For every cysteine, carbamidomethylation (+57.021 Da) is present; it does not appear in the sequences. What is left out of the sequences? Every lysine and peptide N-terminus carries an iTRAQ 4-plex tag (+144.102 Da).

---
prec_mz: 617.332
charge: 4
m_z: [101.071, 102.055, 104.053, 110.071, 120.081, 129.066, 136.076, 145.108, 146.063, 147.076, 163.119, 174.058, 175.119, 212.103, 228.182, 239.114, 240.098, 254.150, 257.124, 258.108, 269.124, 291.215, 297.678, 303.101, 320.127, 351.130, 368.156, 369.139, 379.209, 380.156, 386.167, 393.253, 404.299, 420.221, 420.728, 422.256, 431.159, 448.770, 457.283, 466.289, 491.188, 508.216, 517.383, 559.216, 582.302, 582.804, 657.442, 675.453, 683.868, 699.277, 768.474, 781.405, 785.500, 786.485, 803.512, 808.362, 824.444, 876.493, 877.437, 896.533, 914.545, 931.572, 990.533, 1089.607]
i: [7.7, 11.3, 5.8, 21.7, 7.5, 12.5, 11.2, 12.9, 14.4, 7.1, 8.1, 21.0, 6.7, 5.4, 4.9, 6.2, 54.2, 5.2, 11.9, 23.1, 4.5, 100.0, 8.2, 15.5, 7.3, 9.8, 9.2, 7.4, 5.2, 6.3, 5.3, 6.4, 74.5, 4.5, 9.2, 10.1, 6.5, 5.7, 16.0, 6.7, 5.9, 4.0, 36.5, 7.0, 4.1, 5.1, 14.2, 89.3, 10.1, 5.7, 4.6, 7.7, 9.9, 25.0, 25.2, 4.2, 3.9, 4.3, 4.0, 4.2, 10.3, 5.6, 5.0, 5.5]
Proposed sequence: ALHQYTLEPSEKPFDMK
Confidence: 0.90
Mods: only the fixed ones; Elemental formula: C104[13C]9H176N25[15N]3O31S; Calculated mass: 2465.2990 Da; Matched intensity: 27%; Backbone bonds with an ion: 7 of 16; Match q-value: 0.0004; Measured neutral mass: 2465.299 Da
Peaks accounted for: 101.071 imm. Q | 102.055 imm. E | 104.053 imm. M | 110.071 imm. H | 120.081 imm. F | 136.076 imm. Y | 145.108 intact tag | 291.215 y1 | 297.678 b4++ | 379.209 b5++ | 420.728 b6-H2O++ | 422.256 y2 | 466.289 b3 | 683.868 y9++ | 781.405 y5

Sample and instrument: The sample analysed here came from Mus musculus. Recorded for this sample: material: sperm; itraq mix: Cmtm4 knockout and wild type. The proteins underwent trypsin digestion. The mass spectrometer used for acquisition was Q Exactive.